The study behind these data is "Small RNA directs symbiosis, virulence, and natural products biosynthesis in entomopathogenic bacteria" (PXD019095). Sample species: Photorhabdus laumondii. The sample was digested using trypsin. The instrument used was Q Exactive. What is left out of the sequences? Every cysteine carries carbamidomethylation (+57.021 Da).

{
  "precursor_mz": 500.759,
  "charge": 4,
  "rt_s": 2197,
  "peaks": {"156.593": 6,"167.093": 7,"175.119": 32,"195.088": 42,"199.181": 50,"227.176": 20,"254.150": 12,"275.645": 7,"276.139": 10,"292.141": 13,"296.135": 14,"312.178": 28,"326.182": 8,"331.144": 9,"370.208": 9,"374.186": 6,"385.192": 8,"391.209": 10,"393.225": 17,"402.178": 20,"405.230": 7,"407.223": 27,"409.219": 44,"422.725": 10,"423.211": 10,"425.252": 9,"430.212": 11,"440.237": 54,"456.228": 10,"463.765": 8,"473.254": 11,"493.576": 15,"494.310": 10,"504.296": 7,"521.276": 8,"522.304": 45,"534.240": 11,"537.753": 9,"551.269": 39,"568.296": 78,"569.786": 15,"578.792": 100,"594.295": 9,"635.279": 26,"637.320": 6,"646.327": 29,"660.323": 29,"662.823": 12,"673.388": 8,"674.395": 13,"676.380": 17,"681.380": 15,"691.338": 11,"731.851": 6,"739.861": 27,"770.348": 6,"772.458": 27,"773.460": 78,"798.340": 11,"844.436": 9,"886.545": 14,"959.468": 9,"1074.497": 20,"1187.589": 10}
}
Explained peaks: 175.119 (y1), 312.178 (y2), 156.593 (y2²⁺), 440.237 (y3), 568.296 (y4), 681.380 (y5), 844.436 (y6), 422.725 (y6²⁺), 959.468 (y7), 1074.497 (y8), 537.753 (y8²⁺), 1187.589 (y9), 594.295 (y9²⁺), 662.823 (y10²⁺), 691.338 (y11²⁺), 739.861 (y12²⁺), 493.576 (y12³⁺), 195.088 (b2), 296.135 (b3), 409.219 (b4), 522.304 (b5), 676.380 (b7), 407.223 (b8²⁺), 463.765 (b9²⁺), 521.276 (b10²⁺), 578.792 (b11²⁺), 660.323 (b12²⁺), 423.211 (y3-NH3), 551.269 (y4-NH3), 276.139 (y4-NH3²⁺), 391.209 (b4-H2O), 504.296 (b5-H2O), 569.786 (b11-H2O²⁺), 167.093 (a2), 494.310 (a5), 199.181 (internal LL-CO), 227.176 (internal LL), 292.141 (internal PGH), 370.208 (internal LQQ), 405.230 (internal LPGH), 635.279 (internal PGHIDD)
Plausible peptides:
1. HGTLLPGHIDDYLQQHR, probability 99%
Molecular formula: C88H134N28O26; Theoretical neutral mass: 1999.0024 Da; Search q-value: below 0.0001; Protein: Dihydrolipoamide acetyltransferase component of pyruvate dehydrogenase complex (GPY51_15775, A0A6L9JTY4); Protein positions: 149-165; Organism: Photorhabdus laumondii; Residues whose order the peaks leave open: H1-G2